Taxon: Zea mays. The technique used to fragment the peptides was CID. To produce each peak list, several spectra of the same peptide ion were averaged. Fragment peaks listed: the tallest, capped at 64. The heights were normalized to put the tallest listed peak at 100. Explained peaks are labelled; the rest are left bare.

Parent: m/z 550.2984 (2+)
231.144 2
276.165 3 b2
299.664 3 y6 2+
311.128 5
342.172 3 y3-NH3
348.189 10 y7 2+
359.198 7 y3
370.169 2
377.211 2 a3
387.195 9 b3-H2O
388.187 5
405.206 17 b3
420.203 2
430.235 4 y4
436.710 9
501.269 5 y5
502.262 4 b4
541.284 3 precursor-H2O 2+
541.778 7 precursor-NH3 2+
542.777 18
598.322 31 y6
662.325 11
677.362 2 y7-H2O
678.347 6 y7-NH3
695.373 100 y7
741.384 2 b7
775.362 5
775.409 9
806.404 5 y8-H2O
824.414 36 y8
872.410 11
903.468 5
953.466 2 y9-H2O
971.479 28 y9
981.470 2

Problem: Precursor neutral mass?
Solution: Computed: 1098.582 Da. Method: (m/z − 1.00728) × 2.

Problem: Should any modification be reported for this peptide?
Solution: Nope.

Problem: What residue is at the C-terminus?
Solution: Arginine, R.

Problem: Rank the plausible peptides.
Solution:
1) KFEPPAAPSR, probability 0.99

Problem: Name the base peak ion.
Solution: m/z 695.373 = y7; the last 7 residues (PPAAPSR), charge 1+.

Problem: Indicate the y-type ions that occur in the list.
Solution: y3, y4, y5, y6, y7, y8 and y9.

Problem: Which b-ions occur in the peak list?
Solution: b2, b3, b4 and b7.

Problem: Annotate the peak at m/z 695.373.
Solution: The peak at m/z 695.373 comes from y7, that is, the last 7 residues (PPAAPSR), charge 1+.